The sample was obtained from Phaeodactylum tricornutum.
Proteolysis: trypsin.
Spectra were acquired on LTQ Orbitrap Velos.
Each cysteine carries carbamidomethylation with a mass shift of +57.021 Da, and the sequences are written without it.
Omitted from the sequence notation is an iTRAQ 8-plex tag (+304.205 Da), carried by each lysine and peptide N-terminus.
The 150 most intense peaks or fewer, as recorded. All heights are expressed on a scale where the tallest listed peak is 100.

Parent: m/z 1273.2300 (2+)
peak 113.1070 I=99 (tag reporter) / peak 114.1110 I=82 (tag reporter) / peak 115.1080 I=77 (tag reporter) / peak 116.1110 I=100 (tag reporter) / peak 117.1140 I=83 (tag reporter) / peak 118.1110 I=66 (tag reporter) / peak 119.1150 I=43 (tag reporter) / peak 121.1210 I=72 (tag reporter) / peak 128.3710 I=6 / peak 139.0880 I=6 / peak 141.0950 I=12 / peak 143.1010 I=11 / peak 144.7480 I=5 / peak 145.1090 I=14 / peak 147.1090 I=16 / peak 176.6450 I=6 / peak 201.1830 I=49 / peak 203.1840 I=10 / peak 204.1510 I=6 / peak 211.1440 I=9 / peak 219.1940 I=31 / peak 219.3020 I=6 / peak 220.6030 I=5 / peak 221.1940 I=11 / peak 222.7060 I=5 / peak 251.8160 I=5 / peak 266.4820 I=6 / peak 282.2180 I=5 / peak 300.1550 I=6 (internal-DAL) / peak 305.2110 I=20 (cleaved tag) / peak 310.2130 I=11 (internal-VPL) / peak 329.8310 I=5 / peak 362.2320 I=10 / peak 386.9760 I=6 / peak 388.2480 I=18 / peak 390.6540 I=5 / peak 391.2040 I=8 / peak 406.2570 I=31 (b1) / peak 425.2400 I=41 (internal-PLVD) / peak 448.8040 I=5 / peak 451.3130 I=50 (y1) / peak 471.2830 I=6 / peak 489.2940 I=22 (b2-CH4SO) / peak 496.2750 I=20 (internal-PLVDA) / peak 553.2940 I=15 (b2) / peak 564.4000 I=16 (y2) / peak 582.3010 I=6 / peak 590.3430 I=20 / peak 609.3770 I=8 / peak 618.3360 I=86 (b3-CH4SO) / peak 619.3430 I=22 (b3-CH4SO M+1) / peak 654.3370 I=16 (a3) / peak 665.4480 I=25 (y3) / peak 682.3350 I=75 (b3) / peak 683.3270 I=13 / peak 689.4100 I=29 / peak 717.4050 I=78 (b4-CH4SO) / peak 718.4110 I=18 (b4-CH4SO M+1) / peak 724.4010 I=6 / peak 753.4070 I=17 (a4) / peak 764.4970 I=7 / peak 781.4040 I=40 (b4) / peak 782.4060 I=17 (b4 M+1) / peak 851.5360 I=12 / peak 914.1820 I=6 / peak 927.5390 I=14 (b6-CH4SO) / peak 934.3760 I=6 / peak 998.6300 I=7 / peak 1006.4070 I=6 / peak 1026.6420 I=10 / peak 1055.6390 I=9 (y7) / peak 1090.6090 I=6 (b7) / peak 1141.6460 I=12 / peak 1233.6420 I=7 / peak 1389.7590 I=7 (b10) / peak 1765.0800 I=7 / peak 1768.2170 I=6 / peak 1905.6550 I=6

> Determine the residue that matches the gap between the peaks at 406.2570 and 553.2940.
The separation is 147.0370, consistent with methionine (M) with oxidation at residue mass 147.0354.

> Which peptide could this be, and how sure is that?
TM[Oxidation]EVPLVDALTGFSVTLK
Confidence in the match: high

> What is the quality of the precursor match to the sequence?
The theoretical m/z is 1273.2240, which gives an error of +4.7 ppm.

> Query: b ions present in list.
b1, b2, b3, b4, b7 and b10.

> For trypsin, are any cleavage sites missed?
None.